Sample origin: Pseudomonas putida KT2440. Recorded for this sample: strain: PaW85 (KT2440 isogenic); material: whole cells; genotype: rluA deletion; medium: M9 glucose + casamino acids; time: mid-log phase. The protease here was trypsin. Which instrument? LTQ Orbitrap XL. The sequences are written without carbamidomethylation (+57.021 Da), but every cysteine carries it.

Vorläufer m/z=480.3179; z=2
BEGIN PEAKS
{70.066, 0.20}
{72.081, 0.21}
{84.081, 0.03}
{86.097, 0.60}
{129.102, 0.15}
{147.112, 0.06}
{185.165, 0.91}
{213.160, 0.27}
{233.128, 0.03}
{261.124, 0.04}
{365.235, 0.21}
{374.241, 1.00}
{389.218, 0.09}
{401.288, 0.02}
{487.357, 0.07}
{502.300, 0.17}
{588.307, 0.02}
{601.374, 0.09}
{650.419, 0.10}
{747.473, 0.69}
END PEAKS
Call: LVPYKIVK
Confidence: 0.99
Modifications: none; Elemental formula: C48H82N10O10; Calculated mass: 958.6215 Da; Precursor error: -0.3 ppm; Share of listed intensity explained: 95%; Bond coverage: 5 of 7
Labelled peaks: y6++ 374.241 | a2 185.165 | y6 747.473 | L/I immonium 86.097 | b2 213.160 | V immonium 72.081 | P immonium 70.066 | internal PYKI 502.300 | y1-H2O 129.102 | y5 650.419 | b5 601.374 | internal PYK 389.218 | y4 487.357 | y1 147.112 | internal PY 261.124 | internal PY-CO 233.128 | K-NH3 immonium 84.081